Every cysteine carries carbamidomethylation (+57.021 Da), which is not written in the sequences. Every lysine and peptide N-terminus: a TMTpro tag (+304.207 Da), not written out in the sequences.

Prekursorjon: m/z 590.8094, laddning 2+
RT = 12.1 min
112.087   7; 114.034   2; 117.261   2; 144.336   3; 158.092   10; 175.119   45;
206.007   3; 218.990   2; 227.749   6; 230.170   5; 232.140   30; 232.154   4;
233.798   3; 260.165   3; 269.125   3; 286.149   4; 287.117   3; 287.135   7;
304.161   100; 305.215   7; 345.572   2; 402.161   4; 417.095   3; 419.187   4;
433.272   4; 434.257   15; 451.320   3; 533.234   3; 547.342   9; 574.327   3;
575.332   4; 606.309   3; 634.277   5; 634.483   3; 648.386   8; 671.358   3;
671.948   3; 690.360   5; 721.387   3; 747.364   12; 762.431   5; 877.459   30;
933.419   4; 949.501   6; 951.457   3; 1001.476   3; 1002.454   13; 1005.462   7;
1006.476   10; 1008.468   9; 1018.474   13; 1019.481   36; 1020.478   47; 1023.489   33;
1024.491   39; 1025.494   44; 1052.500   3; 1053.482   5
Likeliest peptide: ELTNDER (0.99)
Modifications: only the fixed ones
Molecular formula: C42[13C]7H82N12[15N]2O19
Share of listed intensity explained: 42%
Backbone bonds with an ion: 6 of 6
Protein: NF-kappa-B-repressing factor (NKRF, O15226)
Location: 627-633
Residues whose order the peaks leave open: none
Fragment matches: 175.119 (y1); 304.161 (y2); 419.187 (y3); 533.234 (y4); 634.277 (y5); 747.364 (y6); 434.257 (b1); 547.342 (b2); 648.386 (b3); 762.431 (b4); 877.459 (b5); 158.092 (y1-NH3); 286.149 (y2-H2O); 287.135 (y2-NH3); 402.161 (y3-NH3); 112.087 (imm(R-NH3)); 305.215 (intact tag)

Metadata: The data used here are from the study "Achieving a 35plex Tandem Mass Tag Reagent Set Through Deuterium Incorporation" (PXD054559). Organism(s): Homo sapiens. Sample details: material: cells. The protease used was trypsin. Fragmentation: HCD.